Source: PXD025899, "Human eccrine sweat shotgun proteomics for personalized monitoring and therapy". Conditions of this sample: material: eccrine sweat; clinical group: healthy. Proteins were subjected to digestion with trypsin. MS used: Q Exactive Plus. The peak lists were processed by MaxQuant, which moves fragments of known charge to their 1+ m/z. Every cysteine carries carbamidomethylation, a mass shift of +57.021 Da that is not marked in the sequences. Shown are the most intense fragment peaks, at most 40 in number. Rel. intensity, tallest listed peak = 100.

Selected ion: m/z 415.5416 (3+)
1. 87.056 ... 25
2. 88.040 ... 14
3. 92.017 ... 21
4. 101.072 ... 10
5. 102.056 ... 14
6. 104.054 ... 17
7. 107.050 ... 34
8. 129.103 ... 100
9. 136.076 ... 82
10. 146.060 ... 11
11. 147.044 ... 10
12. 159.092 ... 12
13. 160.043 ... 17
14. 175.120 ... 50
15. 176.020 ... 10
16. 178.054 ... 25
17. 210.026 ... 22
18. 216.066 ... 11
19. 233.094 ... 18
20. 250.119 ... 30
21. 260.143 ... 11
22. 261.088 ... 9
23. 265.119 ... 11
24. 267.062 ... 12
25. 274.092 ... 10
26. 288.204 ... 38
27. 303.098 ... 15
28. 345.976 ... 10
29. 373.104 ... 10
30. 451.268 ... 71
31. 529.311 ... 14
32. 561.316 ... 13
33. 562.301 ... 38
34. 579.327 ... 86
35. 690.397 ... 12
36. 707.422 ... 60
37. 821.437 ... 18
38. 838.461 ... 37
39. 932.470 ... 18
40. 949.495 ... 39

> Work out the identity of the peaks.
175.12 = y1 +R; 288.20 = y2 +L; 451.27 = y3 +Y; 579.33 = y4 +Q; 707.42 = y5 +K; 838.46 = y6 +M; 561.32 = y4-H2O; 562.30 = y4-NH3; 690.40 = y5-NH3; 821.44 = y6-NH3; 949.50 = y7-H2O; 261.09 = b2-NH3; 87.06 = a1; 250.12 = a2; 260.14 = internal MK; 101.07 = immonium Q; 102.06 = immonium E; 104.05 = immonium M; 136.08 = immonium Y

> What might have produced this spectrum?
NYEMKQYLR - very high

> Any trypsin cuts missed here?
n = 1; after K5.

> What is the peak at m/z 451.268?
At m/z 451.268 the ion is y3, which denotes the last 3 residues (YLR), charge 1+.

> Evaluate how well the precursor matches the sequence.
Calculation gives m/z 415.5413, hence an error of +0.8 ppm.